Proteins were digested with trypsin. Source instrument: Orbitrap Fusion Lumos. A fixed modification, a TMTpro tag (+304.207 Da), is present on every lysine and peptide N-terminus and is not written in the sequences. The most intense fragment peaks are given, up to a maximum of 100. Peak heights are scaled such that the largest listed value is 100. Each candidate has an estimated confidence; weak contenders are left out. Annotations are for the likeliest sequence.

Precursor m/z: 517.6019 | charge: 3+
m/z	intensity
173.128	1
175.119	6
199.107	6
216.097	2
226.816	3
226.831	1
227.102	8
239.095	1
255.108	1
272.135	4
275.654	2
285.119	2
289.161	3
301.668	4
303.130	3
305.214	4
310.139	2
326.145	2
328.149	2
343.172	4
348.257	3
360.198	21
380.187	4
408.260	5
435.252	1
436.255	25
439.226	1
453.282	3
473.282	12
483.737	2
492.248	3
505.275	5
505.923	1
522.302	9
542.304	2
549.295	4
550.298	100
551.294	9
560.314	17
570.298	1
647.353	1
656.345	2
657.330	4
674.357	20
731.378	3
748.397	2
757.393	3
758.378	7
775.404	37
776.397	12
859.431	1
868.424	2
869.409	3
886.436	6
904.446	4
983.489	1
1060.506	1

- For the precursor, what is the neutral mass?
  M = (m/z − 1.00728) × 3 = 1549.784 Da.

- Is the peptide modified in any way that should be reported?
  No.

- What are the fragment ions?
  175.119 -> y1+, 289.161 -> y2+, 360.198 -> y3+, 473.282 -> y4+, 560.314 -> y5+, 674.357 -> y6+, 775.404 -> y7+, 904.446 -> y8+, 436.255 -> b1+, 550.298 -> b2+, 647.353 -> b3+, 776.397 -> b4+, 272.135 -> y2-NH3+, 343.172 -> y3-NH3+, 542.304 -> y5-H2O+, 656.345 -> y6-H2O+, 657.330 -> y6-NH3+, 757.393 -> y7-H2O+, 886.436 -> y8-H2O+, 983.489 -> y9-H2O+, 492.248 -> y9-H2O++, 758.378 -> b4-H2O+, 859.431 -> b5-H2O+, 1060.506 -> b7-H2O+, 408.260 -> a1+, 522.302 -> a2+, 748.397 -> a4+, 199.107 -> PE-CO internal, 216.097 -> TN internal, 227.102 -> PE internal, 285.119 -> TNS-H2O internal, 303.130 -> TNS internal, 310.139 -> PET-H2O internal, 328.149 -> PET internal, 305.214 -> whole tag

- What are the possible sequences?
  1. MNPETNSIANR - 0.99

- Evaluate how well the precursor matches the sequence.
  The calculated m/z comes out at 517.6021, for an error of -0.3 ppm.